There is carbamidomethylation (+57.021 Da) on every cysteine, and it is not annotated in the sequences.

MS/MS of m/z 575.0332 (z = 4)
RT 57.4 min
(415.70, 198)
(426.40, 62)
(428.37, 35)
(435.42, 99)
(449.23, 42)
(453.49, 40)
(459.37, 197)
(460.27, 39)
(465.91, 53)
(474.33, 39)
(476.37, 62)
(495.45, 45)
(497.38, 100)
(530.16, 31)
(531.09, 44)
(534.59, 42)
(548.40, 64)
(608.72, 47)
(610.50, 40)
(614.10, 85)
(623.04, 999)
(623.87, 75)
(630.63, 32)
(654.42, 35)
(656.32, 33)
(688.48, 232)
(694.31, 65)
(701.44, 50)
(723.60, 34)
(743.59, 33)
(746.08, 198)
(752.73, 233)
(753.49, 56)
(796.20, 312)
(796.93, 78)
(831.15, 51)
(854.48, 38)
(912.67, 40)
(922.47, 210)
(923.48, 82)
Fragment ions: y11^3+ = 415.70, y3 = 426.40, y12^3+ = 459.37, b4 = 474.33, y4 = 497.38, y11-H2O^2+ = 614.10, y11^2+ = 623.04, y12^2+ = 688.48, b6 = 694.31, y13^2+ = 746.08, y15^2+ = 831.15, y16^2+ = 912.67, b8 = 922.47, b8 13C = 923.48
Candidate: FP(ox)NVYGIDMPSAHELIAHNR (likely); FPNVYGIDM(ox)PSAHELIAHNR (long shot)

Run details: Peptides were generated by digestion with trypsin. Fragment m/z values are accurate only to about 0.5.